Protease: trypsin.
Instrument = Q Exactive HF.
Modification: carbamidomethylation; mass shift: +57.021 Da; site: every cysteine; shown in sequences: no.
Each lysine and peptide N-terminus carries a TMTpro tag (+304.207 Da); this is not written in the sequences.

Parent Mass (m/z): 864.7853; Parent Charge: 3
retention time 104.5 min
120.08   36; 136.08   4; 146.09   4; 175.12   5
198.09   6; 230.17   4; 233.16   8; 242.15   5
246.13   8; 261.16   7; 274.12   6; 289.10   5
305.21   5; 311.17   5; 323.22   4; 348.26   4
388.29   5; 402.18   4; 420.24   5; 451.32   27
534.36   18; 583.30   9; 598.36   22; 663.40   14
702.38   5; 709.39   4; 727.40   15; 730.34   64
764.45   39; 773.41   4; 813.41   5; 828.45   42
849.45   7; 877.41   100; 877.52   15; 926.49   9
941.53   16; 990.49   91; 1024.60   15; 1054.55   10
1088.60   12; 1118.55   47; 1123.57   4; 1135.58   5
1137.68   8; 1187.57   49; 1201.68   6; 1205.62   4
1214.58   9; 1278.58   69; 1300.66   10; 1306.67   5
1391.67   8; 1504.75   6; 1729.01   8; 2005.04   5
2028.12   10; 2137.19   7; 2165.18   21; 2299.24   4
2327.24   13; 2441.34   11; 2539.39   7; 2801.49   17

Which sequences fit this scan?
DYM(ox)FLQCILFITEM(ox)K
Estimated probability: 99%

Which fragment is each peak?
877.41 b4 | 990.49 b5 | 1278.58 b7 | 730.34 b3 | 1118.55 b6 | 828.45 y4 | 764.45 y4-CH4SO | 120.08 imm. F | 451.32 y1 | 598.36 y2 | 534.36 y2-CH4SO | 941.53 y5 | 727.40 y3 | 1024.60 y6-CH4SO | 663.40 y3-CH4SO | 1088.60 y6 | 1054.55 b6-CH4SO | 1214.58 b7-CH4SO | 583.30 b2 | 926.49 b5-CH4SO | 233.16 internal FL-CO | 1391.67 b8 | 246.13 internal CI-CO | 1137.68 y7-CH4SO | 261.16 internal FL | 1504.75 b9 | 274.12 internal CI | 1201.68 y7 | 420.24 b1 | 305.21 tag ion | 289.10 internal QC | 813.41 b4-CH4SO | 242.15 internal LQ | 136.08 imm. Y | 709.39 y3-H2O | 402.18 internal LQC

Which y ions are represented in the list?
y1, y2, y3, y4, y5, y6 and y7.